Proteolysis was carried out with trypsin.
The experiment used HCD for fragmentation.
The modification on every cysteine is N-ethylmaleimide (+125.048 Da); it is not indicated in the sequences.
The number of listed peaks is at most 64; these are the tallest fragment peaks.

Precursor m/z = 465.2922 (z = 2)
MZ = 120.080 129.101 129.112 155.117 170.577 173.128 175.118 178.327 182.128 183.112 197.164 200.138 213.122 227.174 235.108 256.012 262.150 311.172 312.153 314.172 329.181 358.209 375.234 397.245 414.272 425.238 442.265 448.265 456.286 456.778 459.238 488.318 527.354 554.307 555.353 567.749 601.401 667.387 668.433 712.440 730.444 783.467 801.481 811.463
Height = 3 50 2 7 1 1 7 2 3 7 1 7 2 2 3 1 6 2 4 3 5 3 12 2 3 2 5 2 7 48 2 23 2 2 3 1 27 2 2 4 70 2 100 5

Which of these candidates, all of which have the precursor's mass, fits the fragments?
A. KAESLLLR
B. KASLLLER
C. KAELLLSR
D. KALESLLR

Candidate C, KAELLLSR.

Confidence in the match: very high, 99%
Marked peaks:
801.481	y(7)
730.444	y(6)
456.778	precursor-17^2
601.401	y(5)
488.318	y(4)
375.234	y(3)
200.138	b(2)
456.286	precursor-18^2
183.112	b(2)-17
175.118	y(1)
262.150	y(2)
329.181	b(3)
442.265	b(4)
312.153	b(3)-17
712.440	y(6)-18
414.272	a(4)
182.128	b(2)-18
555.353	b(5)
358.209	y(3)-17
314.172	AEL internal
668.433	b(6)
527.354	a(5)
311.172	b(3)-18
425.238	b(4)-17
129.112	immonium R
227.174	LL internal
213.122	b(4)-17^2
783.467	y(7)-18